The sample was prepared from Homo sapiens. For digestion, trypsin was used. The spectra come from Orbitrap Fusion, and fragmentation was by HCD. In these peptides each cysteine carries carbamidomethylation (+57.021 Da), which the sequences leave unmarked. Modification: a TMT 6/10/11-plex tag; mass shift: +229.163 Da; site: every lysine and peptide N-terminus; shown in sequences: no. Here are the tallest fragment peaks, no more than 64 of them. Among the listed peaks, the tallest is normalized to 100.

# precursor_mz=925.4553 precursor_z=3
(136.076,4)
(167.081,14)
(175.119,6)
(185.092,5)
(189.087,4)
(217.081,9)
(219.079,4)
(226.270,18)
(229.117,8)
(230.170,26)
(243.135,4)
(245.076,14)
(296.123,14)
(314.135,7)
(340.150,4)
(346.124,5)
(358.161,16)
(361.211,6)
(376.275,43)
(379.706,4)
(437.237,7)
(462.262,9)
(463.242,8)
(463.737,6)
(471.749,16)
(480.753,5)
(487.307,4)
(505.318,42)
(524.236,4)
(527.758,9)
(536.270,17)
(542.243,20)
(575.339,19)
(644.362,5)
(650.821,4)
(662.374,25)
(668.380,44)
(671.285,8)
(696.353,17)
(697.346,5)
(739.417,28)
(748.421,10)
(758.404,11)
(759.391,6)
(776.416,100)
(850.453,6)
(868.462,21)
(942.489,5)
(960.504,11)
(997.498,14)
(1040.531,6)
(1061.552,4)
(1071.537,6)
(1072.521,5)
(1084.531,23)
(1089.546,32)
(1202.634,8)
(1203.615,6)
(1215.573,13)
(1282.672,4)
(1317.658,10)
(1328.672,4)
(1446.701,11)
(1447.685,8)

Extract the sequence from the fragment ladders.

Given a precursor m/z of 925.4553 and a charge of 3+, the neutral mass equals 2773.344 Da.

y ions, from the C-terminus, starting at water plus a proton (19.018):
y1 376.275: +357.257 = K(+229.16)
y2 505.318: +129.043 = E
y3 668.380: +163.062 = Y
y4 739.417: +71.037 = A
y5 868.462: +129.045 = E
y6 997.498: +129.036 = E
y7 1084.531: +87.033 = S
y8 1215.573: +131.042 = M
y9 1328.672: +113.099 = L/I
Remainder from the last y ion to MH+: 1445.68 = a gap, not read here

b ladder, starting at 1.007 for a proton, read from the N-terminus:
b1 361.211: +360.204 = M with the terminal +229.16
b2 462.262: +101.051 = T
b3 575.339: +113.077 = L/I
b4 662.374: +87.035 = S
b5 776.416: +114.042 = N
b7 960.504: +184.088 = perhaps P + S (order unknown)
b8 1089.546: +129.042 = E
b9 1202.634: +113.088 = L/I
b10 1317.658: +115.024 = D
b11 1446.701: +129.043 = E

These steps get as far as MTLSN[gap 184.088]ELDELMSEEAYEK, leaving the gaps open. Leu and Ile weigh the same, so both are written L.

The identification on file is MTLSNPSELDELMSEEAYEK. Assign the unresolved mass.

Gap 184.088 -> PS (184.085)
Whole peptide: calculated 2773.344 Da, measured 2773.344.

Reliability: high, 99%
Labelled peaks: 376.275 y(1)+, 505.318 y(2)+, 668.380 y(3)+, 739.417 y(4)+, 868.462 y(5)+, 997.498 y(6)+, 1084.531 y(7)+, 1215.573 y(8)+, 1328.672 y(9)+, 361.211 b(1)+, 462.262 b(2)+, 575.339 b(3)+, 662.374 b(4)+, 776.416 b(5)+, 960.504 b(7)+, 1089.546 b(8)+, 1202.634 b(9)+, 1317.658 b(10)+, 1446.701 b(11)+, 487.307 y(2)-H2O+, 850.453 y(5)-H2O+, 644.362 b(4)-H2O+, 758.404 b(5)-H2O+, 759.391 b(5)-NH3+, 942.489 b(7)-H2O+, 1071.537 b(8)-H2O+, 1072.521 b(8)-NH3+, 748.421 a(5)+, 1061.552 a(8)+, 167.081 int(PS-H2O), 185.092 int(PS), 189.087 int(SE-CO), 217.081 int(SE), 219.079 int(MS), 229.117 int(LD), 243.135 int(EL), 245.076 int(DE), 296.123 int(PSE-H2O), 314.135 int(PSE), 340.150 int(ELD-H2O), 346.124 int(SEE), 358.161 int(ELD), 542.243 int(PSELD), 671.285 int(PSELDE), 136.076 immonium Y, 230.170 cleaved tag